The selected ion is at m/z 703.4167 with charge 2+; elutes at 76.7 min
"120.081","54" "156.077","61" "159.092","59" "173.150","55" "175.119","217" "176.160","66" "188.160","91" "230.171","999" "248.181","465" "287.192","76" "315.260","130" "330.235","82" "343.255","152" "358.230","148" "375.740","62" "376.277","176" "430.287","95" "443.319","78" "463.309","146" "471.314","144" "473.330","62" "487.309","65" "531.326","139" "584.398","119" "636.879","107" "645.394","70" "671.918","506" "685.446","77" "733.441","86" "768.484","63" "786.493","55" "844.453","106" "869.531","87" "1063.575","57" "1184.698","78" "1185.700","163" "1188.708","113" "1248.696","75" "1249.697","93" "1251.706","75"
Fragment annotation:
y1+ +K(+229.16): 376.277
y2+ +S: 463.309
y5+ +GNV: 733.441
y8+ +SGW: 1063.575
b1+ +(+229.16)-L: 343.255
b2+ +S: 430.287
b3+ +G: 487.309
b6+ +WGN: 844.453
a1+: 315.260
imm W: 159.092
tag ion: 230.171
Proposed sequence: (+229.16)-LSGWGNVSK(+229.16)
P(correct): 99%
Modifications: a TMT 6/10/11-plex tag on the N-terminus and a TMT 6/10/11-plex tag on K9
Theoretical neutral mass: 1404.8131 Da
Explained intensity: 37%
Organism: Mus musculus
Precursor neutral mass: 1404.819 Da
Order taken from the database: G5-N6

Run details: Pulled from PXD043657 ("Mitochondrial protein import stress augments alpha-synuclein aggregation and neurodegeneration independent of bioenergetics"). Sample: Mus musculus. Sample conditions: material: spinal cord, Triton X-100 insoluble fraction; extract: 0.5% Triton X-100 insoluble fraction. Proteolysis: trypsin. The data come from Orbitrap Fusion Lumos.